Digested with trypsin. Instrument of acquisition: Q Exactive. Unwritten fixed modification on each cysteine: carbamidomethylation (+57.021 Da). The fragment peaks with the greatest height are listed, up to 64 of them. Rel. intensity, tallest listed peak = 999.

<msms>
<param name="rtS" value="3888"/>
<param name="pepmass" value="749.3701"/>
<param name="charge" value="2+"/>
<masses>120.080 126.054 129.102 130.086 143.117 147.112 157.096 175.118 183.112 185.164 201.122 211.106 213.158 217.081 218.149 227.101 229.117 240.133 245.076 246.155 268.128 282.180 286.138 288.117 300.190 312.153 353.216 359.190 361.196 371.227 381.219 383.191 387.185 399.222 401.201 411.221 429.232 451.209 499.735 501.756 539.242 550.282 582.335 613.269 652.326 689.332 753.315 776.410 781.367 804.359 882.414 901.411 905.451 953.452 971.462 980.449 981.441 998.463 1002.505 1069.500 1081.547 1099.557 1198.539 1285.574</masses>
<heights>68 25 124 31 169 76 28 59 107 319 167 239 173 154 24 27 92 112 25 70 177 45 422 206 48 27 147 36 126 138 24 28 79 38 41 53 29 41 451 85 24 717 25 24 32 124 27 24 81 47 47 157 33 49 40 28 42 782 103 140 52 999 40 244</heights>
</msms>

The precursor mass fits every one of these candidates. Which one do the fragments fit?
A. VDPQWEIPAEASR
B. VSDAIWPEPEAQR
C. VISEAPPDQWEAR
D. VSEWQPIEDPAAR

Candidate C: VISEAPPDQWEAR.

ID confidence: secure
Assignments: 175.118 y1, 185.164 a2, 213.158 b2, 246.155 y2, 282.180 b3-H2O, 288.117 SEA internal, 300.190 b3, 401.201 ISEA internal, 411.221 b4-H2O, 429.232 b4, 451.209 y7^2+, 499.735 y8^2+, 689.332 y5, 753.315 PPDQWE internal, 804.359 y6, 901.411 y7, 980.449 y8-H2O, 981.441 y8-NH3, 998.463 y8, 1069.500 y9, 1198.539 y10, 1285.574 y11